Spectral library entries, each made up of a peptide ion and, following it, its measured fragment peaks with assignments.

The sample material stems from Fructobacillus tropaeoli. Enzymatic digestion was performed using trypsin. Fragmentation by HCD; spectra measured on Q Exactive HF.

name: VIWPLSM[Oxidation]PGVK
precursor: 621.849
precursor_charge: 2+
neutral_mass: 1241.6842
mzs: [159.091,86.097,72.081,185.165,70.066,170.060,213.159,400.254,129.102,120.081,157.133,227.102,780.461,147.113,187.144,84.045,110.071,102.055,422.733,634.324,185.128,84.081,844.456,136.076,301.188,215.139,101.071,132.080,142.122,175.119,183.149,130.065,199.108,74.061,352.201,399.239,211.144,303.717,445.210,201.123]
intensities: [10000,8735,3181,3137,2656,2170,1661,1442,1156,1143,855,785,752,739,715,686,675,664,660,658,633,602,599,559,523,484,471,450,441,437,427,380,377,373,367,360,346,323,309,304]
assignment: ["imm. W","imm. L/I","imm. V","a2","imm. P",null,"b2","y4","y1-H2O",null,null,null,"y8-CH4SO","y1",null,null,null,null,"y8++","y6",null,"imm. K-NH3","y8",null,null,null,null,null,null,null,"internal PL-CO",null,null,null,null,"b3","internal PL",null,"internal PLSM[Oxidation]","internal LS"]
Chance of being right: 99%

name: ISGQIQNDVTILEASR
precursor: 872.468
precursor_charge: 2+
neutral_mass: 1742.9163
mzs: [86.097,386.203,273.119,201.123,72.081,143.118,186.087,212.001,101.071,275.171,211.976,462.232,575.314,333.186,358.209,136.076,171.113,175.119,262.150,215.138,234.144,173.128,230.077,147.113,499.287,303.755,242.151,129.102,299.170,789.441,70.066,471.292,197.129,199.180,369.174,228.133,227.175,454.268,303.713,225.123]
intensities: [10000,9302,6660,5010,4878,4365,4038,3979,3743,3730,3574,3413,2925,2871,2061,1805,1794,1606,1478,1449,1394,1305,1210,1207,1168,1149,1133,1116,1088,1068,1060,1046,1044,1015,985,940,933,926,920,890]
assignment: ["imm. L/I","b4","internal SGQ","b2","imm. V",null,"internal GQ",null,"imm. Q",null,null,"y4","y5","y3","a4",null,null,"y1","y2","internal TI",null,"a2","internal ND",null,"b5",null,"internal QI",null,"internal GQI","y7",null,"a5","internal TI-H2O","internal IL-CO","b4-NH3",null,"internal IL",null,null,null]
Chance of being right: 99%

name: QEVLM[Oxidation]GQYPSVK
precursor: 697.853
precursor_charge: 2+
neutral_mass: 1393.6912
mzs: [72.081,86.097,430.265,258.108,147.112,129.102,70.066,136.076,101.071,230.114,357.177,340.149,84.045,303.747,240.097,339.165,84.081,453.236,778.406,102.055,110.071,246.181,130.086,241.081,240.134,593.322,147.076,212.102,201.123,213.086,180.102,185.164,312.156,261.127,159.076,197.128,215.138,333.122,187.071,195.076]
intensities: [10000,9351,5981,3730,3215,2656,2186,2068,1991,1830,1801,1794,1749,1746,1707,1459,1348,1290,1216,1119,1064,1056,1046,988,986,978,926,915,865,859,835,811,797,792,791,782,781,749,741,737]
assignment: ["imm. V","imm. L/I","y4","b2","y1","y1-H2O","imm. P","imm. Y","a1","a2","b3","b3-NH3","imm. E-H2O",null,"b2-H2O","b3-H2O","imm. K-NH3","b4-NH3","y7","imm. E",null,"y2","y1-NH3","b2-NH3",null,"y5",null,null,null,null,null,null,null,"internal LM[Oxidation]",null,null,null,"internal M[Oxidation]GQ",null,null]
Chance of being right: 99%